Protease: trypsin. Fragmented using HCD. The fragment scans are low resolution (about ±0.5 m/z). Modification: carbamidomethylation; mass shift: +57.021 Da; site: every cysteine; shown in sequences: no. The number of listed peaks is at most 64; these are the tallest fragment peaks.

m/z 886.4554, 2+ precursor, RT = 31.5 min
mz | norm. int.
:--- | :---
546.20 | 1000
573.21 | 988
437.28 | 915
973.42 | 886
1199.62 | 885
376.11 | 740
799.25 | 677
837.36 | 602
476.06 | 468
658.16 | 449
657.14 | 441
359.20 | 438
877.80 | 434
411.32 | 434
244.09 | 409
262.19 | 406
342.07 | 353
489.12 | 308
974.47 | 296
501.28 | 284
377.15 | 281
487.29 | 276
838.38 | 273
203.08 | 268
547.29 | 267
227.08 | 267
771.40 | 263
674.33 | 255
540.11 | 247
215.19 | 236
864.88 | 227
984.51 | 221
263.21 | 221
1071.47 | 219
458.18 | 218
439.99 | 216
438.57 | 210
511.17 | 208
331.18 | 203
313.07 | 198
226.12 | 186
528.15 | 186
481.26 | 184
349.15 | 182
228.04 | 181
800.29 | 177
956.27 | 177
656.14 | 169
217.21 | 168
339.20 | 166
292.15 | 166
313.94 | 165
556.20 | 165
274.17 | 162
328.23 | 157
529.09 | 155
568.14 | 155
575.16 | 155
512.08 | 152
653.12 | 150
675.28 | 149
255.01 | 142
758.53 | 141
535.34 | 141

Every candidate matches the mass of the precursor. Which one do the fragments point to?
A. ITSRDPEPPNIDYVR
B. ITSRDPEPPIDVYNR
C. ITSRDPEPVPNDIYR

A - ITSRDPEPPNIDYVR.

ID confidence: secure, 99%
Fragment assignments: 437.28 (y3), 438.57 (y7 2+), 973.42 (y8), 487.29 (y8 2+), 1199.62 (y10), 658.16 (y11 2+), 215.19 (b2), 458.18 (b4), 573.21 (b5), 799.25 (b7), 556.20 (b5-NH3), 653.12 (b6-NH3), 274.17 (y2 or a3), 877.80 (precursor-H2O 2+), 800.29 (b7 isotope), 974.47 (y8 isotope)